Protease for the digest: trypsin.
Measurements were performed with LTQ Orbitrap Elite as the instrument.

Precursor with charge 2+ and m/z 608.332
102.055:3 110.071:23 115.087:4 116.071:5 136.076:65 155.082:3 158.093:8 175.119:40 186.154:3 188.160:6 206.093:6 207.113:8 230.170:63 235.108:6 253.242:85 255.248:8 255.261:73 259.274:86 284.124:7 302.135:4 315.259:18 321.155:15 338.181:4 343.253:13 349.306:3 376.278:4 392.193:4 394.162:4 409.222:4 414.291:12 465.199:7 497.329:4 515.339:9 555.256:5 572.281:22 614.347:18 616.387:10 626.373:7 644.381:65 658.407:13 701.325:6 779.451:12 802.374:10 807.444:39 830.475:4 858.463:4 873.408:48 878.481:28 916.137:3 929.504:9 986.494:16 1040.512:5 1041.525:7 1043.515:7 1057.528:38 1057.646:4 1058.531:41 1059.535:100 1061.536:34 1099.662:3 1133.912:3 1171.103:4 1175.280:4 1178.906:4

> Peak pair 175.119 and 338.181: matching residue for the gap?
gap=163.062; residue=tyrosine (Y); residue mass=163.063

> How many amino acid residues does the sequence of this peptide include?
Residue count: 8.

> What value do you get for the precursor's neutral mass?
1214.649 Da, the result of (m/z minus 1.00728) times 2.

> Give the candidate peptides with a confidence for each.
[+229.1629]-IATEYAYR
Assignment confidence: 0.99

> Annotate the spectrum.
102.055	Imm-E
136.076	Imm-Y
158.093	y1-17
175.119	y1
230.170	tag ion
284.124	internal ATE-18
302.135	internal ATE
315.259	a1
321.155	y2-17
338.181	y2
343.253	b1
392.193	y3-17
394.162	internal TEY
409.222	y3
414.291	b2
465.199	internal ATEY
497.329	b3-18
515.339	b3
555.256	y4-17
572.281	y4
616.387	a4
626.373	b4-18
644.381	b4
701.325	y5
779.451	a5
802.374	y6
807.444	b5
873.408	y7
878.481	b6

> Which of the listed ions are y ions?
y1, y2, y3, y4, y5, y6 and y7.